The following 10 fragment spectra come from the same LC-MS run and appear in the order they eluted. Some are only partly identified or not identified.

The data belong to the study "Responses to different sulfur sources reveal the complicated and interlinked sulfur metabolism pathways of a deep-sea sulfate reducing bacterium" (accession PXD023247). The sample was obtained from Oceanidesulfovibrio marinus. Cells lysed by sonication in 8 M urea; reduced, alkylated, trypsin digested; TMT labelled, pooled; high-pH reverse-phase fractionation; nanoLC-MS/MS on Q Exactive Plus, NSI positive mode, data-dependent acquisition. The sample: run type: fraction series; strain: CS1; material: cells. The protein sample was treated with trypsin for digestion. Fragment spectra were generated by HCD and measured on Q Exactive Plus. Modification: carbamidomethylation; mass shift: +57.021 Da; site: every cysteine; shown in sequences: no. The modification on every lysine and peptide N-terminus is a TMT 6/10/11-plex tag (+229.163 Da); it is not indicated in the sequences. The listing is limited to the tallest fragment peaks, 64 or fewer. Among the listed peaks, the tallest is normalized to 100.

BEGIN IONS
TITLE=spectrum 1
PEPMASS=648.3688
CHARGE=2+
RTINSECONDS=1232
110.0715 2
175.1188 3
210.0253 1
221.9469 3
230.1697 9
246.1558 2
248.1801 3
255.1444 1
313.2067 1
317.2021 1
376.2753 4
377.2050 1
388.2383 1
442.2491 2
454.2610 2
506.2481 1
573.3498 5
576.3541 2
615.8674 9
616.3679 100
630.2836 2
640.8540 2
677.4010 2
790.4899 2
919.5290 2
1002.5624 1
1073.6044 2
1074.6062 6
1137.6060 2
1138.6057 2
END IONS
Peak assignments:
y1 +K: 376.28
y3 +AE: 576.35
y4 +T: 677.40
y5 +L: 790.49
y6 +E: 919.53
b1 +M(ox): 377.21
b2 +E: 506.25
b2-CH4SO: 442.25
parent-CH4SO 2+: 616.37
intact tag: 230.17
Interpretation: M(ox)ELTAEK, 0.90
Calculated mass: 1294.7208 Da | Precursor error: +1.7 ppm | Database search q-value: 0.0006

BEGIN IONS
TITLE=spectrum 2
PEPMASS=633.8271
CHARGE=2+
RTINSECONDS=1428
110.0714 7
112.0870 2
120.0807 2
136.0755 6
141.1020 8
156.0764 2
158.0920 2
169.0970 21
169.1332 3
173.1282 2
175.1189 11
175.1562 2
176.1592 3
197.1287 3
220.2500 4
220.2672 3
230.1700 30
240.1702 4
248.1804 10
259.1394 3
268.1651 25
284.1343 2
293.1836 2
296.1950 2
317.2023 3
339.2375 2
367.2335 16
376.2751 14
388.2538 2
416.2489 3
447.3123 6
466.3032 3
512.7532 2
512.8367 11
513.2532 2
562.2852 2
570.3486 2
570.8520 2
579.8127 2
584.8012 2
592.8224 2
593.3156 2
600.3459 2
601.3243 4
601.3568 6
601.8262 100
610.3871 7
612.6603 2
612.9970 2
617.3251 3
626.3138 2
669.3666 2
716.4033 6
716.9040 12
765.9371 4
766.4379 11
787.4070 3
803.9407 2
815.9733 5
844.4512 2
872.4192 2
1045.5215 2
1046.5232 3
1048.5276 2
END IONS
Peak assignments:
y1 +R: 175.12
b1 +W: 416.25
b3 +SN: 617.33
b6 +IGG: 844.45
y1-NH3: 158.09
y2-NH3: 259.14
y8-CH4SO: 787.41
a1: 388.25
parent-CH4SO 2+: 601.83
imm R-NH3: 112.09
intact tag: 230.17
Interpretation: WSNIGGM(ox)TR, 0.90
Calculated mass: 1265.6389 Da | Precursor error: +0.6 ppm | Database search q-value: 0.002

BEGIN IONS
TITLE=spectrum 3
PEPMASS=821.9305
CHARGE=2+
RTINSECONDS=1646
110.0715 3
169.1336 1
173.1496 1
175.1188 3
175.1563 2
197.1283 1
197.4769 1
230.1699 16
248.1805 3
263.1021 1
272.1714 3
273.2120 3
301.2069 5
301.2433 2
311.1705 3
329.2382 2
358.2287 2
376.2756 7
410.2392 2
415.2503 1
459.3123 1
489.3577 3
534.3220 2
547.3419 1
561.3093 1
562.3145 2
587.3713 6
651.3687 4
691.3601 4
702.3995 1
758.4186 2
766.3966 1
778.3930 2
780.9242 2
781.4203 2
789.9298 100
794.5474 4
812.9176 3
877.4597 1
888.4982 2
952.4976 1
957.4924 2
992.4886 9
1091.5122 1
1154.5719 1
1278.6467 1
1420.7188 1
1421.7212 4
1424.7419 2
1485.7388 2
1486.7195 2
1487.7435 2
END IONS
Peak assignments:
y1 +K: 376.28
y3 +QM(ox): 651.37
y4 +D: 766.40
y6 +SV: 952.50
b1 +A: 301.21
b2 +G: 358.23
b3 +G: 415.25
b4 +F: 562.31
b5 +E: 691.36
b6 +S: 778.39
b7 +V: 877.46
b8 +D: 992.49
y2-CH4SO: 459.31
y3-CH4SO: 587.37
y4-CH4SO: 702.40
y6-CH4SO: 888.50
y10-CH4SO: 1278.65
a1: 273.21
a4: 534.32
parent-CH4SO 2+: 789.93
parent-H2O 2+: 812.92
intact tag: 230.17
Interpretation: AGGFESVDQM(ox)K, 0.99
Calculated mass: 1641.8438 Da | Precursor error: +1.6 ppm | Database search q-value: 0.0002 | From protein: Trigger factor (tig, A0A6P1ZGE1) | Species: Oceanidesulfovibrio marinus

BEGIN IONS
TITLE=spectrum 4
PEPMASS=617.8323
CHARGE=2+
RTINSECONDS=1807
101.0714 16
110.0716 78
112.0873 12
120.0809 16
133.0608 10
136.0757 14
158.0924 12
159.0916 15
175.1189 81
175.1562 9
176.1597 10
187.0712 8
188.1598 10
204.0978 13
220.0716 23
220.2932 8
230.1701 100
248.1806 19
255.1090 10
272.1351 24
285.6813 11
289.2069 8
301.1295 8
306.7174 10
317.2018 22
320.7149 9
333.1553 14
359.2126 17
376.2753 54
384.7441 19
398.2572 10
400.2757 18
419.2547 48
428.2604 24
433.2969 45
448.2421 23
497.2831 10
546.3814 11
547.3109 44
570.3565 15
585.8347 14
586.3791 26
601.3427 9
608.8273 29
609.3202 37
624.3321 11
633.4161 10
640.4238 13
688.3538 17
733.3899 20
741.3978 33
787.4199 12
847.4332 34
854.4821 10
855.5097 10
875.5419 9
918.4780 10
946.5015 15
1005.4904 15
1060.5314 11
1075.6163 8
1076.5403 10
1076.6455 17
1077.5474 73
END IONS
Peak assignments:
y1 +R: 175.12
y5: 688.35
y6 +V: 787.42
b1 +S: 317.20
b2 +M: 448.24
b3 +V: 547.31
b4 +W: 733.39
b5 +N: 847.43
b6 +V: 946.50
y1-NH3: 158.09
y2-NH3: 272.14
a1: 289.21
parent-H2O 2+: 608.83
parent-NH3 2+: 609.32
imm R-NH3: 112.09
imm W: 159.09
intact tag: 230.17
Interpretation: SMVWNVNR, 0.99
Calculated mass: 1233.6491 Da | Precursor error: +0.8 ppm | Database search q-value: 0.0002 | From protein: Flagellar hook-associated protein 1 (flgK, A0A6P1ZI35) | Species: Oceanidesulfovibrio marinus
Probable co-eluting peptide: ELESLGK [z=2] - y1 376.28, y2 433.30, y3 546.38, b3 601.34, y4 633.42, y6 875.54

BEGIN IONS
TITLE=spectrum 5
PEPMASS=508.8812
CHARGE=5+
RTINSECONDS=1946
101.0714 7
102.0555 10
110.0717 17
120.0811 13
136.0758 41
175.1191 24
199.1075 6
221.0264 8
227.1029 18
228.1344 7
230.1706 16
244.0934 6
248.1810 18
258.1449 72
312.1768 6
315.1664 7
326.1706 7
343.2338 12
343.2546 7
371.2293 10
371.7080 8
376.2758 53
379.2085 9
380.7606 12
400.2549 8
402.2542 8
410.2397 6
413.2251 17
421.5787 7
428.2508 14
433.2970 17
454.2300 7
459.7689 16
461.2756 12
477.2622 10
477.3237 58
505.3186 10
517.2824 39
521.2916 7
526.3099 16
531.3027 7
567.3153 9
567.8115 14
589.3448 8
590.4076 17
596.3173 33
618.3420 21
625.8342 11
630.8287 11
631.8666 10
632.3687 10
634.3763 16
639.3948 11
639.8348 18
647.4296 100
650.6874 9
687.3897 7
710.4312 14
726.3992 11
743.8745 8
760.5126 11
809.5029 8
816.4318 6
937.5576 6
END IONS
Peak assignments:
y1 +R: 175.12
y2 +H: 312.18
y3 +T: 413.23
y4 +L: 526.31
y5 +L: 639.39
y6 +A: 710.43
y7 +V: 809.50
y8 +Q: 937.56
y11 2+ +PEV: 631.87
y11 3+: 421.58
b3 2+ +TKD: 402.25
b4 2+ +D: 459.77
b5 2+ +D: 517.28
b6 2+ +T: 567.81
b7 2+ +G: 596.32
b8 2+ +S: 639.83
b8-H2O 2+: 630.83
b10-H2O 2+: 743.87
PEV internal: 326.17
PEVQ internal: 454.23
imm Q: 101.07
imm E: 102.06
imm H: 110.07
intact tag: 230.17
y11 2+ 13C: 632.37
Interpretation: TKDDDTGSPEVQVALLTHR, 0.99
Calculated mass: 2539.3648 Da | Precursor error: +1.9 ppm | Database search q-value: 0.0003 | From protein: Small ribosomal subunit protein uS15 (rpsO, A0A6P1ZGZ9) | Species: Oceanidesulfovibrio marinus

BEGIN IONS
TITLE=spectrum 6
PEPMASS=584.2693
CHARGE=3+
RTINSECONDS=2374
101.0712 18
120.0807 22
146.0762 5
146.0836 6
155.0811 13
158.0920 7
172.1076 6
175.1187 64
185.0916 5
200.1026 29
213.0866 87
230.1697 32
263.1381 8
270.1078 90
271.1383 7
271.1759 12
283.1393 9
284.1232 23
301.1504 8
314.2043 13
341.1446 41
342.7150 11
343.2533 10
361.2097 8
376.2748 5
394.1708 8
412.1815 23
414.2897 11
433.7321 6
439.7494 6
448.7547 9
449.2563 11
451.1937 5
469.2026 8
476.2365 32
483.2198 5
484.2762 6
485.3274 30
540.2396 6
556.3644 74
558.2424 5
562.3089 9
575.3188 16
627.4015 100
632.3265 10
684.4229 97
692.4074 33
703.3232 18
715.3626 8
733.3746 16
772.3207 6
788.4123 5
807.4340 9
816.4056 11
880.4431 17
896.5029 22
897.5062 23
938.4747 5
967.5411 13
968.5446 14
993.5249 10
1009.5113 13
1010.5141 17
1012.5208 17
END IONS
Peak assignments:
y1 +R: 175.12
y4 +DMH: 558.24
b4: 703.32
b5 +I: 816.41
y1-NH3: 158.09
y4-H2O: 540.24
y6-CH4SO: 772.32
a5: 788.41
intact tag: 230.17
Interpretation: DWDGIVM(ox)MDMHR, 0.55; alternatively DWDGIVMM(ox)DMHR, 0.35
Probable co-eluting peptide: MDGVTFLR [z=2] - b2 476.24, b4 632.33, y6 692.41, b5 733.37, y7 807.43, b6 880.44, b7 993.52

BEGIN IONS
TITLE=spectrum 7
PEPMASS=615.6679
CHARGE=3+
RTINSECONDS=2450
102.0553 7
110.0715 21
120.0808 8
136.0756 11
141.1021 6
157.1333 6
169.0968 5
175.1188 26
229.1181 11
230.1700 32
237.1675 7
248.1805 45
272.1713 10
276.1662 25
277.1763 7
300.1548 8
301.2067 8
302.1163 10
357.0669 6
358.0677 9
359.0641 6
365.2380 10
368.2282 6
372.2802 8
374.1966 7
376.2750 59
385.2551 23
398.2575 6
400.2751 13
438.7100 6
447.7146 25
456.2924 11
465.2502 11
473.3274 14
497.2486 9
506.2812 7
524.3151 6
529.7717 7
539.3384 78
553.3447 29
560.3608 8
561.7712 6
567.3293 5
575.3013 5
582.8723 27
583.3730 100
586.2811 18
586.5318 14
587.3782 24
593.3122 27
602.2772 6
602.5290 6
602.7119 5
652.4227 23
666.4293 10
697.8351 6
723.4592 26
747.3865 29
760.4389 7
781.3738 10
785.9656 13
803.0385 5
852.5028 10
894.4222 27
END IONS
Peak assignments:
y1 +K: 376.28
y2 +Y: 539.34
y3 +I: 652.42
y4 +A: 723.46
y5 +E: 852.50
b2 +EF: 506.28
b3 +S: 593.31
b5 +PG: 747.39
b6 +M(ox): 894.42
b3-H2O: 575.30
VEA internal: 300.15
PGM(ox) internal: 302.12
imm E: 102.06
imm F: 120.08
imm Y: 136.08
intact tag: 230.17
Interpretation: EFSPGM(ox)VEAIYK, 0.99
Calculated mass: 1843.9796 Da | Precursor error: +1.2 ppm | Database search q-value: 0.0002 | From protein: Pyruvate:ferredoxin oxidoreductase (nifJ, A0ABX6NC80) | Species: Oceanidesulfovibrio marinus

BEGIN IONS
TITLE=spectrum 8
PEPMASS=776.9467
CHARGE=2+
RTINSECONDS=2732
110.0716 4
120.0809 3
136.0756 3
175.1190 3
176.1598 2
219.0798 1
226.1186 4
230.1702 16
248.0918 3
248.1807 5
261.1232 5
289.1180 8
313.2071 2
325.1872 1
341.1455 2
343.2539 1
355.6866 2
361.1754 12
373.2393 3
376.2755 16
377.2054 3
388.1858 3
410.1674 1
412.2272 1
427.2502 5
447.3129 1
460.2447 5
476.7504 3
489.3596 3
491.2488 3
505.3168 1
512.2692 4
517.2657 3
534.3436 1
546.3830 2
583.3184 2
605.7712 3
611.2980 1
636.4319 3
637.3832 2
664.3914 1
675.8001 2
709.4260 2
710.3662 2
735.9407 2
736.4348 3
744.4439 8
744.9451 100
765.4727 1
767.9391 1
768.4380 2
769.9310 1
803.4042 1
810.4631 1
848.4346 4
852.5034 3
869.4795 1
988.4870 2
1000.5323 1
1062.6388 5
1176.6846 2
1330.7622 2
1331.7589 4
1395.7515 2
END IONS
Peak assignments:
y1 +K: 376.28
y2 +I: 489.36
y3 +F: 636.43
y4 +E: 765.47
y5 +S: 852.50
y7 +PI: 1062.64
y8 +N: 1176.68
b1 +M(ox): 377.21
b2 +N: 491.25
b2-CH4SO: 427.25
b4-CH4SO: 637.38
b7-CH4SO: 1000.53
parent-CH4SO 2+: 744.95
parent-H2O 2+: 767.94
parent-NH3 2+: 768.44
imm F: 120.08
intact tag: 230.17
Interpretation: M(ox)NPISEFIK, 0.99
Calculated mass: 1551.8736 Da | Precursor error: +3.3 ppm | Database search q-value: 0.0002 | From protein: NADH-quinone oxidoreductase subunit NuoB (nuoB, A0A6M4X5I3) | Species: Oceanidesulfovibrio marinus

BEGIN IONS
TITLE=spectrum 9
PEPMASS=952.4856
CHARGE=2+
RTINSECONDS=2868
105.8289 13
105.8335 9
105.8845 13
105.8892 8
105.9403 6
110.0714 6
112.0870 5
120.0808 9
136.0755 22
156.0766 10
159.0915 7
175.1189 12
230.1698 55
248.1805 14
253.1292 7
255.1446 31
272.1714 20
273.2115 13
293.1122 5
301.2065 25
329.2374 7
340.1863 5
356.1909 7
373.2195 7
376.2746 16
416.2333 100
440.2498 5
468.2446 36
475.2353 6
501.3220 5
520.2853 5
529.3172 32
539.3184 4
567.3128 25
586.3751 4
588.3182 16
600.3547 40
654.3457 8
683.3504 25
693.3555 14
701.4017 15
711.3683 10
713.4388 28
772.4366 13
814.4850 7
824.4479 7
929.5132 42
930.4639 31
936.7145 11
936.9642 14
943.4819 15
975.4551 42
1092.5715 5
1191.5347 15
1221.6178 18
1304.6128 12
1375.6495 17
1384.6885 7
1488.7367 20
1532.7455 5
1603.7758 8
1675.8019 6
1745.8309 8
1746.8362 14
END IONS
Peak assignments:
y1 +R: 175.12
y2 +P: 272.17
y3 +T: 373.22
y4 +F: 520.29
y5 +Y: 683.35
y7 +YE: 975.46
y9 +TD: 1191.53
y10 +I: 1304.61
y11 +A: 1375.65
y12 +I: 1488.74
y13 +D: 1603.78
b1 +A: 301.21
b2 +D: 416.23
b3 +I: 529.32
b4 +A: 600.35
b5 +I: 713.44
b6 +T: 814.49
b7 +D: 929.51
b8 +Y: 1092.57
b9 +E: 1221.62
b10 +Y: 1384.69
y2-NH3: 255.14
y3-NH3: 356.19
a1: 273.21
a3: 501.32
parent-H2O 2+: 943.48
YE internal: 293.11
imm R-NH3: 112.09
imm F: 120.08
imm Y: 136.08
intact tag: 230.17
Interpretation: ADIAITDYEYFTPR, 0.99
Calculated mass: 1902.9566 Da | Precursor error: +0.0 ppm | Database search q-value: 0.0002

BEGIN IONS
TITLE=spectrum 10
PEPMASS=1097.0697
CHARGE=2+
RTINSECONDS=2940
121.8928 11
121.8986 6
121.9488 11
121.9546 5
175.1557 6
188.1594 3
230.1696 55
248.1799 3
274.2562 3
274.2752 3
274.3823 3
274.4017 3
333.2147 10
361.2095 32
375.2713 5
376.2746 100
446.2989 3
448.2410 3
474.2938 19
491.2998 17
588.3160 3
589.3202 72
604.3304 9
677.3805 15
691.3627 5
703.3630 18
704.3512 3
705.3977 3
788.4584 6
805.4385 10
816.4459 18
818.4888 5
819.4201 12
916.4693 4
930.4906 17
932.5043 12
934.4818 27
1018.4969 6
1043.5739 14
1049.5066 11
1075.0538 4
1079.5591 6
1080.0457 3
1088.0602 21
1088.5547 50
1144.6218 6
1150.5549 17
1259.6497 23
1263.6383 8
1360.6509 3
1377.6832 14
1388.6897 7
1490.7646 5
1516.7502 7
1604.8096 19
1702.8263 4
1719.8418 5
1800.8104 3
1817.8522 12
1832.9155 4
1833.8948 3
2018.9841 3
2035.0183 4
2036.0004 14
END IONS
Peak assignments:
y1 +K: 376.27
y2 +D: 491.30
y3 +W: 677.38
y4 +Q: 805.44
y5 +E: 934.48
y6 +D: 1049.51
y7 +T: 1150.55
y8 +L: 1263.64
y9 +N: 1377.68
y10 +L: 1490.76
y11 +N: 1604.81
y12 +D: 1719.84
y13 +L: 1832.92
b1 +M: 361.21
b2 +L: 474.29
b3 +D: 589.32
b4 +N: 703.36
b5 +L: 816.45
b6 +N: 930.49
b7 +L: 1043.57
b8 +T: 1144.62
b9 +D: 1259.65
b10 +E: 1388.69
b11 +Q: 1516.75
b12 +W: 1702.83
b13 +D: 1817.85
y5-H2O: 916.47
y9-NH3: 1360.65
a1: 333.21
a2: 446.30
parent-H2O 2+: 1088.06
parent-NH3 2+: 1088.55
intact tag: 230.17
Interpretation: MLDNLNLTDEQWDK, 0.99
Calculated mass: 2192.1189 Da | Precursor error: +2.7 ppm | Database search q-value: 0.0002